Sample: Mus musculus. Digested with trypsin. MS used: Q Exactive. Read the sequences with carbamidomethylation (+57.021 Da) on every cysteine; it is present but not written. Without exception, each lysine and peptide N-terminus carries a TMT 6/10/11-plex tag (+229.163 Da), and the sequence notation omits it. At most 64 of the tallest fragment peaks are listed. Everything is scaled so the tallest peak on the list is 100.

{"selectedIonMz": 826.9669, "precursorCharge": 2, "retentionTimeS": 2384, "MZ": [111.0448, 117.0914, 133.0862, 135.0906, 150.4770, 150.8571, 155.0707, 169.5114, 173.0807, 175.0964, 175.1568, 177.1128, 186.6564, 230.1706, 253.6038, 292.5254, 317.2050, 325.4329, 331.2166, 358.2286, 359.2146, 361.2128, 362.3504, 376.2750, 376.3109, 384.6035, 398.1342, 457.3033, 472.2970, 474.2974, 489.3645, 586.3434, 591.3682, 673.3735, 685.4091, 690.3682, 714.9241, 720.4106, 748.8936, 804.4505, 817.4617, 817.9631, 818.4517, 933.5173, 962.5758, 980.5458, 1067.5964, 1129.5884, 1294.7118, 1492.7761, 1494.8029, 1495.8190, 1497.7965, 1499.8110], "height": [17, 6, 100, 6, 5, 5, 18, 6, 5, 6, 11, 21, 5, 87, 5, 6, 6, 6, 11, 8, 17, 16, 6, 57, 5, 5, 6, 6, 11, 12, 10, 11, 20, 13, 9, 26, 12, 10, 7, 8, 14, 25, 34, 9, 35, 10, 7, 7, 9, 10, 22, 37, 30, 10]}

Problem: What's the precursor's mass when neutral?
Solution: Applying (m/z − 1.00728) × 2 yields 1651.919 Da.

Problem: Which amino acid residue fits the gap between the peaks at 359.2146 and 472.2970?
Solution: The residue mass of leucine or isoleucine (L/I) is 113.0841, which matches the gap of 113.0824.

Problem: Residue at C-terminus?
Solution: Residue: lysine (K).

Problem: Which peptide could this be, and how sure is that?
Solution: ELNSFLESQK (confidence 0.99)

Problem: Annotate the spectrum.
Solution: 376.2750: y1, 591.3682: y3, 720.4106: y4, 1067.5964: y7, 1294.7118: y9, 359.2146: b1, 472.2970: b2, 586.3434: b3, 673.3735: b4, 933.5173: b6, 331.2166: a1, 817.9631: p-H2O^2, 818.4517: p-NH3^2, 230.1706: whole tag